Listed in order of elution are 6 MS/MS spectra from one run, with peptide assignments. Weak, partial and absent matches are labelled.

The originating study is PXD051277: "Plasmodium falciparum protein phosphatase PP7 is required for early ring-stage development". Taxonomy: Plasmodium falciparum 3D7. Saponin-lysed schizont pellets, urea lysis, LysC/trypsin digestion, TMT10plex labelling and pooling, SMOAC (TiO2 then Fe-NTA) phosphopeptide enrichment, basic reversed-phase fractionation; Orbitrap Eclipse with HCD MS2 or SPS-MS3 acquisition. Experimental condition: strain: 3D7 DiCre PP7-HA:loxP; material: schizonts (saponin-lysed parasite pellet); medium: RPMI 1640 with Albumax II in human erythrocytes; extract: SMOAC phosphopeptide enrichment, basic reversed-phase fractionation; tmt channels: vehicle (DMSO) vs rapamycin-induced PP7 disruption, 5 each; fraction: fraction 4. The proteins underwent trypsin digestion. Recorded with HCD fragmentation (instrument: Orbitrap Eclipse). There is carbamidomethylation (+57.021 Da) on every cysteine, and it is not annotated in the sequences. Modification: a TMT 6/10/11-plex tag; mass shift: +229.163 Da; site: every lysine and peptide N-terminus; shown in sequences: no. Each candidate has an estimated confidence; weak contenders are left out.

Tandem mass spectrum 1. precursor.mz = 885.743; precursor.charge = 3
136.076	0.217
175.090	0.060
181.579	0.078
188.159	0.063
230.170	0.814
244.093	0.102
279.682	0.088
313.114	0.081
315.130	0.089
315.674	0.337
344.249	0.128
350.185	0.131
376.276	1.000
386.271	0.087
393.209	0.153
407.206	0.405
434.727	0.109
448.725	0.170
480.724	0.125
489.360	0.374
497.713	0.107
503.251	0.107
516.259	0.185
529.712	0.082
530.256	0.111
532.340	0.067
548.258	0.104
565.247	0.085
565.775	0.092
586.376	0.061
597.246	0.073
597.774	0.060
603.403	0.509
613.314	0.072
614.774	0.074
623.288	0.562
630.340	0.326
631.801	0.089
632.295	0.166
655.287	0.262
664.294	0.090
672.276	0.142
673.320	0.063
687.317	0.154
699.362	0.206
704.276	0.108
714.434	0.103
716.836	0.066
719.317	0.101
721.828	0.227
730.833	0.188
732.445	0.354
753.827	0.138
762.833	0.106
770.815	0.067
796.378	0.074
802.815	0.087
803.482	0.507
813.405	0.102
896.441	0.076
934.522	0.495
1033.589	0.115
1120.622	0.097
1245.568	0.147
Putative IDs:
  REDS[Phospho]NM[Oxidation]YADQSVMAENIK: confident
Ions assigned:
136.076	0.217 (immonium Y)
175.090	0.060 (?)
181.579	0.078 (?)
188.159	0.063 (?)
230.170	0.814 (cleaved tag)
244.093	0.102 (internal DQ)
279.682	0.088 (?)
313.114	0.081 (?)
315.130	0.089 (internal ADQ)
315.674	0.337 (b(3)^2)
344.249	0.128 (?)
350.185	0.131 (b(4)-98^2)
376.276	1.000 (y(1))
386.271	0.087 (b(1))
393.209	0.153 (?)
407.206	0.405 (b(5)-98^2)
434.727	0.109 (?)
448.725	0.170 (?)
480.724	0.125 (b(6)-98^2)
489.360	0.374 (y(2))
497.713	0.107 (?)
503.251	0.107 (?)
516.259	0.185 (?)
529.712	0.082 (b(6)^2)
530.256	0.111 (?)
532.340	0.067 (?)
548.258	0.104 (?)
565.247	0.085 (?)
565.775	0.092 (?)
586.376	0.061 (y(3)-17)
597.246	0.073 (?)
597.774	0.060 (b(8)-98^2)
603.403	0.509 (y(3))
613.314	0.072 (b(3)-17)
614.774	0.074 (?)
623.288	0.562 (?)
630.340	0.326 (b(3))
631.801	0.089 (?)
632.295	0.166 (?)
655.287	0.262 (b(9)-98^2)
664.294	0.090 (?)
672.276	0.142 (?)
673.320	0.063 (?)
687.317	0.154 (?)
699.362	0.206 (b(4)-98)
704.276	0.108 (b(9)^2)
714.434	0.103 (y(4)-18)
716.836	0.066 (?)
719.317	0.101 (b(10)-98^2)
721.828	0.227 (?)
730.833	0.188 (?)
732.445	0.354 (y(4))
753.827	0.138 (?)
762.833	0.106 (b(11)-98^2)
770.815	0.067 (?)
796.378	0.074 (?)
802.815	0.087 (b(11)-18^2)
803.482	0.507 (y(5))
813.405	0.102 (b(5)-98)
896.441	0.076 (?)
934.522	0.495 (y(6))
1033.589	0.115 (y(7))
1120.622	0.097 (y(8))
1245.568	0.147 (?)

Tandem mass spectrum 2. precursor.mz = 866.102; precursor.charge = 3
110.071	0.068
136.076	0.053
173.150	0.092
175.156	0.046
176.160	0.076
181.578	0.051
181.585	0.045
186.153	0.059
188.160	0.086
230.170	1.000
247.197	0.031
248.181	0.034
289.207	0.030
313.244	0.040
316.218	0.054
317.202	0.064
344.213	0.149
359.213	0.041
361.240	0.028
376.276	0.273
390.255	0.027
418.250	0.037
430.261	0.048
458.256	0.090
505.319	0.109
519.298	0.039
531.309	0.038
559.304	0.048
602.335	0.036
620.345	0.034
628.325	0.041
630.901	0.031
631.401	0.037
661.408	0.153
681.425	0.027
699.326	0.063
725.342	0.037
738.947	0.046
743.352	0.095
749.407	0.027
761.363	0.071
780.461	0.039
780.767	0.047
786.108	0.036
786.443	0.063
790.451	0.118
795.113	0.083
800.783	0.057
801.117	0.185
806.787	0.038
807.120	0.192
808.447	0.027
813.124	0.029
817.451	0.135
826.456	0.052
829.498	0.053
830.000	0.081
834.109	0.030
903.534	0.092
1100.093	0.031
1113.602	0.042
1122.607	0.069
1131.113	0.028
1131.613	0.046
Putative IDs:
  NNTS[Phospho]DVT[Phospho]NTKIEGVEK: probable
  NNTS[Phospho]DVTNT[Phospho]KIEGVEK: unlikely
  NNTSDVT[Phospho]NT[Phospho]KIEGVEK: unlikely
These differ only in where the modification sits.
Ions assigned for the leading candidate:
110.071	0.068 (?)
136.076	0.053 (?)
173.150	0.092 (?)
175.156	0.046 (?)
176.160	0.076 (?)
181.578	0.051 (?)
181.585	0.045 (?)
186.153	0.059 (?)
188.160	0.086 (?)
230.170	1.000 (cleaved tag)
247.197	0.031 (?)
248.181	0.034 (?)
289.207	0.030 (?)
313.244	0.040 (?)
316.218	0.054 (a(1))
317.202	0.064 (?)
344.213	0.149 (b(1))
359.213	0.041 (?)
361.240	0.028 (?)
376.276	0.273 (y(1))
390.255	0.027 (?)
418.250	0.037 (?)
430.261	0.048 (a(2))
458.256	0.090 (b(2))
505.319	0.109 (y(2))
519.298	0.039 (?)
531.309	0.038 (a(3))
559.304	0.048 (b(3))
602.335	0.036 (?)
620.345	0.034 (?)
628.325	0.041 (b(4)-98)
630.901	0.031 (y(7)^2)
631.401	0.037 (y(7)^2 M+1)
661.408	0.153 (y(4))
681.425	0.027 (y(8)^2)
699.326	0.063 (?)
725.342	0.037 (?)
738.947	0.046 (?)
743.352	0.095 (b(5)-98)
749.407	0.027 (?)
761.363	0.071 (?)
780.461	0.039 (?)
780.767	0.047 (?)
786.108	0.036 (?)
786.443	0.063 (?)
790.451	0.118 (y(5))
795.113	0.083 (?)
800.783	0.057 (?)
801.117	0.185 (?)
806.787	0.038 (?)
807.120	0.192 (?)
808.447	0.027 (?)
813.124	0.029 (?)
817.451	0.135 (?)
826.456	0.052 (?)
829.498	0.053 (y(11)-98^2)
830.000	0.081 (y(11)-98^2 M+1)
834.109	0.030 (?)
903.534	0.092 (y(6))
1100.093	0.031 (?)
1113.602	0.042 (?)
1122.607	0.069 (?)
1131.113	0.028 (?)
1131.613	0.046 (?)

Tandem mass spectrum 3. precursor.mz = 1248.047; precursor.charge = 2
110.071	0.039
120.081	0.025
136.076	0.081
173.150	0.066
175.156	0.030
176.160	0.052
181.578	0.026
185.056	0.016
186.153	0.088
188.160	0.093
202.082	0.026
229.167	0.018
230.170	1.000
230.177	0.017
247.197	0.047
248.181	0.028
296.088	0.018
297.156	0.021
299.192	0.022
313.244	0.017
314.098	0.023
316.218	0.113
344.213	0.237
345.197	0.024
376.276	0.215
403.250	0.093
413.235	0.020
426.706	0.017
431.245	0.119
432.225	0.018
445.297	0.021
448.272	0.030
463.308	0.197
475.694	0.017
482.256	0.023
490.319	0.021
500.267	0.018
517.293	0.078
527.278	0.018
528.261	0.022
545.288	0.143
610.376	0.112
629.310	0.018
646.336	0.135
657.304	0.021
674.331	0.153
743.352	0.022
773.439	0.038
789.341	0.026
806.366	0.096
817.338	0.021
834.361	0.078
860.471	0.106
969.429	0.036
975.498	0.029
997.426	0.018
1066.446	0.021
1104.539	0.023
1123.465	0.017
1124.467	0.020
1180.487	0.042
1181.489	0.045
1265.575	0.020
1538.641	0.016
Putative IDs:
  NSNECYS[Phospho]GGIEDSYFSK: confident
Ions assigned:
110.071	0.039 (?)
120.081	0.025 (immonium F)
136.076	0.081 (immonium Y)
173.150	0.066 (?)
175.156	0.030 (?)
176.160	0.052 (?)
181.578	0.026 (?)
185.056	0.016 (?)
186.153	0.088 (?)
188.160	0.093 (?)
202.082	0.026 (internal SN)
229.167	0.018 (?)
230.170	1.000 (cleaved tag)
230.177	0.017 (?)
247.197	0.047 (?)
248.181	0.028 (?)
296.088	0.018 (?)
297.156	0.021 (?)
299.192	0.022 (?)
313.244	0.017 (?)
314.098	0.023 (?)
316.218	0.113 (a(1))
344.213	0.237 (b(1))
345.197	0.024 (?)
376.276	0.215 (y(1))
403.250	0.093 (a(2))
413.235	0.020 (b(2)-18)
426.706	0.017 (?)
431.245	0.119 (b(2))
432.225	0.018 (?)
445.297	0.021 (y(2)-18)
448.272	0.030 (?)
463.308	0.197 (y(2))
475.694	0.017 (?)
482.256	0.023 (?)
490.319	0.021 (?)
500.267	0.018 (?)
517.293	0.078 (a(3))
527.278	0.018 (b(3)-18)
528.261	0.022 (b(3)-17)
545.288	0.143 (b(3))
610.376	0.112 (y(3))
629.310	0.018 (y(9)-17^2)
646.336	0.135 (a(4))
657.304	0.021 (b(4)-17)
674.331	0.153 (b(4))
743.352	0.022 (?)
773.439	0.038 (y(4))
789.341	0.026 (?)
806.366	0.096 (a(5))
817.338	0.021 (b(5)-17)
834.361	0.078 (b(5))
860.471	0.106 (y(5))
969.429	0.036 (a(6))
975.498	0.029 (y(6))
997.426	0.018 (b(6))
1066.446	0.021 (b(7)-98)
1104.539	0.023 (y(7))
1123.465	0.017 (b(8)-98)
1124.467	0.020 (b(8)-98 M+1)
1180.487	0.042 (b(9)-98)
1181.489	0.045 (b(9)-98 M+1)
1265.575	0.020 (?)
1538.641	0.016 (?)

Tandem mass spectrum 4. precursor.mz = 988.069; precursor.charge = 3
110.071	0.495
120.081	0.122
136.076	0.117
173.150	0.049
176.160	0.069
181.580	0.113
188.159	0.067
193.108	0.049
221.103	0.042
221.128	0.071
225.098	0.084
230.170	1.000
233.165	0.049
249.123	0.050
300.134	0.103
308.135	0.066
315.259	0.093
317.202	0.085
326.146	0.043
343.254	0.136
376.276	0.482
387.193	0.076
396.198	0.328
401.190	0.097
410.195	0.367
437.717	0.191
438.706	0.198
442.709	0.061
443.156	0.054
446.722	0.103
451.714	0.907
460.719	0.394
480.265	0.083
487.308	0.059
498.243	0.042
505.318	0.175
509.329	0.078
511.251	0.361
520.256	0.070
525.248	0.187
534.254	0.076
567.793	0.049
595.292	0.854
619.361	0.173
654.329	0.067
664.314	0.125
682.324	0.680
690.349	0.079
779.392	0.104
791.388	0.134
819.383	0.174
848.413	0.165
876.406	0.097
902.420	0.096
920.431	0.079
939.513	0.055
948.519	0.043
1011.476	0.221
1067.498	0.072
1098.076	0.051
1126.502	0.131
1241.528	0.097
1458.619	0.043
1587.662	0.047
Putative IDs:
  SYDSHTFIES[Phospho]FDDYS[Phospho]CNEK: confident
Ions assigned:
110.071	0.495 (immonium H)
120.081	0.122 (immonium F)
136.076	0.117 (immonium Y)
173.150	0.049 (?)
176.160	0.069 (?)
181.580	0.113 (?)
188.159	0.067 (?)
193.108	0.049 (?)
221.103	0.042 (?)
221.128	0.071 (internal TF-28)
225.098	0.084 (internal SH)
230.170	1.000 (cleaved tag)
233.165	0.049 (?)
249.123	0.050 (internal TF)
300.134	0.103 (?)
308.135	0.066 (internal SHT-18)
315.259	0.093 (?)
317.202	0.085 (b(1))
326.146	0.043 (internal SHT)
343.254	0.136 (?)
376.276	0.482 (y(1))
387.193	0.076 (?)
396.198	0.328 (?)
401.190	0.097 (b(5)-18^2)
410.195	0.367 (b(5)^2)
437.717	0.191 (?)
438.706	0.198 (?)
442.709	0.061 (?)
443.156	0.054 (?)
446.722	0.103 (?)
451.714	0.907 (b(6)-18^2)
460.719	0.394 (b(6)^2)
480.265	0.083 (b(2))
487.308	0.059 (y(2)-18)
498.243	0.042 (?)
505.318	0.175 (y(2))
509.329	0.078 (?)
511.251	0.361 (?)
520.256	0.070 (?)
525.248	0.187 (b(7)-18^2)
534.254	0.076 (b(7)^2)
567.793	0.049 (?)
595.292	0.854 (b(3))
619.361	0.173 (y(3))
654.329	0.067 (a(4))
664.314	0.125 (b(4)-18)
682.324	0.680 (b(4))
690.349	0.079 (?)
779.392	0.104 (y(4))
791.388	0.134 (a(5))
819.383	0.174 (b(5))
848.413	0.165 (y(5)-98)
876.406	0.097 (?)
902.420	0.096 (b(6)-18)
920.431	0.079 (b(6))
939.513	0.055 (?)
948.519	0.043 (?)
1011.476	0.221 (y(6)-98)
1067.498	0.072 (b(7))
1098.076	0.051 (?)
1126.502	0.131 (y(7)-98)
1241.528	0.097 (y(8)-98)
1458.619	0.043 (b(10)-18)
1587.662	0.047 (?)

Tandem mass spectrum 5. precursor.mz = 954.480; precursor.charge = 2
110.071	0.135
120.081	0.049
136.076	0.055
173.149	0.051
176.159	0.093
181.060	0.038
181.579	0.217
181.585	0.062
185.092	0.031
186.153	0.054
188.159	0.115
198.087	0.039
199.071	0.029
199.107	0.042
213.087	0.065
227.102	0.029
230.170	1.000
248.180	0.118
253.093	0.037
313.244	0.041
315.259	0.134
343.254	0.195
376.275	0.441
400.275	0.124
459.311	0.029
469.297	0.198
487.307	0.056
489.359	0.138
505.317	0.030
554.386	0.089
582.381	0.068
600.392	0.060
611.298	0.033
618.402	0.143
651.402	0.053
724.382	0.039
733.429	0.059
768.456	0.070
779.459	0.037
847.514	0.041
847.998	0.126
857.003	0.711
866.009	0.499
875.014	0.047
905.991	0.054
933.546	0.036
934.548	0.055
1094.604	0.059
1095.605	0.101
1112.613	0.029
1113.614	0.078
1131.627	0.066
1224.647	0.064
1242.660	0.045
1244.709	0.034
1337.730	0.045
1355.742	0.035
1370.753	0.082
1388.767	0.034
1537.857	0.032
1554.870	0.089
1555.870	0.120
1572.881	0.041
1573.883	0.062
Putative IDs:
  LGS[Phospho]IS[Phospho]QSIDEIK: probable
  LGSIS[Phospho]QS[Phospho]IDEIK: unlikely
  LGS[Phospho]ISQS[Phospho]IDEIK: unlikely
These differ only in where the modification sits.
Ions assigned for the leading candidate:
110.071	0.135 (?)
120.081	0.049 (?)
136.076	0.055 (?)
173.149	0.051 (?)
176.159	0.093 (?)
181.060	0.038 (?)
181.579	0.217 (?)
181.585	0.062 (?)
185.092	0.031 (?)
186.153	0.054 (?)
188.159	0.115 (?)
198.087	0.039 (?)
199.071	0.029 (?)
199.107	0.042 (?)
213.087	0.065 (?)
227.102	0.029 (?)
230.170	1.000 (cleaved tag)
248.180	0.118 (?)
253.093	0.037 (?)
313.244	0.041 (?)
315.259	0.134 (a(1))
343.254	0.195 (b(1))
376.275	0.441 (y(1))
400.275	0.124 (b(2))
459.311	0.029 (?)
469.297	0.198 (b(3)-98)
487.307	0.056 (?)
489.359	0.138 (y(2))
505.317	0.030 (?)
554.386	0.089 (?)
582.381	0.068 (b(4)-98)
600.392	0.060 (y(3)-18)
611.298	0.033 (?)
618.402	0.143 (y(3))
651.402	0.053 (?)
724.382	0.039 (?)
733.429	0.059 (y(4))
768.456	0.070 (?)
779.459	0.037 (?)
847.514	0.041 (?)
847.998	0.126 (?)
857.003	0.711 (?)
866.009	0.499 (?)
875.014	0.047 (?)
905.991	0.054 (?)
933.546	0.036 (y(6))
934.548	0.055 (?)
1094.604	0.059 (?)
1095.605	0.101 (?)
1112.613	0.029 (?)
1113.614	0.078 (?)
1131.627	0.066 (?)
1224.647	0.064 (?)
1242.660	0.045 (?)
1244.709	0.034 (?)
1337.730	0.045 (?)
1355.742	0.035 (?)
1370.753	0.082 (?)
1388.767	0.034 (?)
1537.857	0.032 (?)
1554.870	0.089 (?)
1555.870	0.120 (?)
1572.881	0.041 (?)
1573.883	0.062 (?)

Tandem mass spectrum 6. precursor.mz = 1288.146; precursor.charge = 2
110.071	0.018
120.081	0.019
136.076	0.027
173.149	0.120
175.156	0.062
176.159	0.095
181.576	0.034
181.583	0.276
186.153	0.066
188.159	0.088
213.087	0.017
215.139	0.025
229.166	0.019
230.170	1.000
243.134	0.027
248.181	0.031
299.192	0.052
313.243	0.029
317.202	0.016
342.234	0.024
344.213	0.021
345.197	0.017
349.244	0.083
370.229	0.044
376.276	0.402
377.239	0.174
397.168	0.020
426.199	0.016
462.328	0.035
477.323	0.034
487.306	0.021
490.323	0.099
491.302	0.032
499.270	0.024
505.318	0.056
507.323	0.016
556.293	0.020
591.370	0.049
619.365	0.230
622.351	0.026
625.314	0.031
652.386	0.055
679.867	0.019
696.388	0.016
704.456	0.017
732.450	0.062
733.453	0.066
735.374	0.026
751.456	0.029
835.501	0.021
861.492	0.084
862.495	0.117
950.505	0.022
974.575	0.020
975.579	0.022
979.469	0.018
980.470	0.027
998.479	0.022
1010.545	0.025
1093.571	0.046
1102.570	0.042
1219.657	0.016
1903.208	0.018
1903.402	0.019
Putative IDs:
  FLEIEIENS[Phospho]IETLDEDK: possible
  FLEIEIENSIET[Phospho]LDEDK: possible
These differ only in where the modification sits.
Ions assigned for the leading candidate:
110.071	0.018 (?)
120.081	0.019 (immonium F)
136.076	0.027 (?)
173.149	0.120 (?)
175.156	0.062 (?)
176.159	0.095 (?)
181.576	0.034 (?)
181.583	0.276 (?)
186.153	0.066 (?)
188.159	0.088 (?)
213.087	0.017 (?)
215.139	0.025 (?)
229.166	0.019 (?)
230.170	1.000 (cleaved tag)
243.134	0.027 (?)
248.181	0.031 (?)
299.192	0.052 (?)
313.243	0.029 (?)
317.202	0.016 (?)
342.234	0.024 (?)
344.213	0.021 (?)
345.197	0.017 (?)
349.244	0.083 (a(1))
370.229	0.044 (?)
376.276	0.402 (y(1))
377.239	0.174 (b(1))
397.168	0.020 (?)
426.199	0.016 (?)
462.328	0.035 (a(2))
477.323	0.034 (?)
487.306	0.021 (?)
490.323	0.099 (b(2))
491.302	0.032 (y(2))
499.270	0.024 (?)
505.318	0.056 (?)
507.323	0.016 (?)
556.293	0.020 (?)
591.370	0.049 (a(3))
619.365	0.230 (b(3))
622.351	0.026 (?)
625.314	0.031 (?)
652.386	0.055 (?)
679.867	0.019 (?)
696.388	0.016 (?)
704.456	0.017 (a(4))
732.450	0.062 (b(4))
733.453	0.066 (?)
735.374	0.026 (y(4))
751.456	0.029 (?)
835.501	0.021 (?)
861.492	0.084 (b(5))
862.495	0.117 (?)
950.505	0.022 (?)
974.575	0.020 (b(6))
975.579	0.022 (b(6) M+1)
979.469	0.018 (?)
980.470	0.027 (?)
998.479	0.022 (?)
1010.545	0.025 (?)
1093.571	0.046 (?)
1102.570	0.042 (?)
1219.657	0.016 (?)
1903.208	0.018 (?)
1903.402	0.019 (?)